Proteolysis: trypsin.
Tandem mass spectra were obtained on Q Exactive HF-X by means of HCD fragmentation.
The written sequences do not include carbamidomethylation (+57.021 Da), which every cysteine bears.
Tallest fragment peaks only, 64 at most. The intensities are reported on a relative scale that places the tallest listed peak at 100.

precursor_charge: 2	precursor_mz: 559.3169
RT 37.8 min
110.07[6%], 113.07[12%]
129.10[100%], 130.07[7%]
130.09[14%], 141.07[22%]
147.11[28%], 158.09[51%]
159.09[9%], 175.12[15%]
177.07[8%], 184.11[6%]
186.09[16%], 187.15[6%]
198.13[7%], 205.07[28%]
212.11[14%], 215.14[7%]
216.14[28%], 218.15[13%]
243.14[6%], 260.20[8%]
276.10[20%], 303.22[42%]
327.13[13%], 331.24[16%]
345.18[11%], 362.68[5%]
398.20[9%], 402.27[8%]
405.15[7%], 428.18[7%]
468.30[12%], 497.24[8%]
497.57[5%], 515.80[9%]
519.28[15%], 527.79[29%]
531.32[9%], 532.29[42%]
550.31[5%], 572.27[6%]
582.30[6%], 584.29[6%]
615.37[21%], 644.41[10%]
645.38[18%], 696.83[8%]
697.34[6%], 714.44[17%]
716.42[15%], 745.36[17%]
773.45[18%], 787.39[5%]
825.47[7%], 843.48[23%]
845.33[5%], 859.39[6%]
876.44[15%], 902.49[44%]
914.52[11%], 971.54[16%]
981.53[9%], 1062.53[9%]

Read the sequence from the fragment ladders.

Precursor record: m/z 559.3169 | charge 2+ | neutral mass 1116.619 Da.

Take water plus a proton (19.018) as the start and read the y series from the C-terminus:
y1 147.11: +128.09 = K
y2 218.15: +71.04 = A
y3 331.24: +113.09 = L/I
y4 402.27: +71.03 = A
y5 531.32: +129.05 = E
y6 644.41: +113.09 = L/I
y7 773.45: +129.04 = E
y8 902.49: +129.04 = E
Delta (MH+ - last y): 215.14 = possibly K + S (order not shown)

b ions, from the N-terminus, starting at a proton (1.007):
b2 216.14: +215.13 = possibly K + S (order not shown)
b3 345.18: +129.04 = E
b? 787.39: +442.21 = an unread stretch
Interval from the last b ion to the full peptide (MH+ less H2O): 312.23 = an unread stretch

Reading, N- to C-terminus: [215.13]EELEALAK (unresolved stretches are given as masses). Read L as L or I.

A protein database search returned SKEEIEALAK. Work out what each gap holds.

The gap of 215.13 is SK, calculated 215.127.
The whole peptide comes to 1116.603 Da, against 1116.619 measured.

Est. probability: 99%
Peak identities: 147.11 = y1 | 218.15 = y2 | 331.24 = y3 | 402.27 = y4 | 531.32 = y5 | 644.41 = y6 | 773.45 = y7 | 902.49 = y8 | 515.80 = y9(2+) | 216.14 = b2 | 345.18 = b3 | 787.39 = b7 | 129.10 = y1-18 | 130.09 = y1-17 | 198.13 = b2-18 | 550.31 = precursor-18(2+)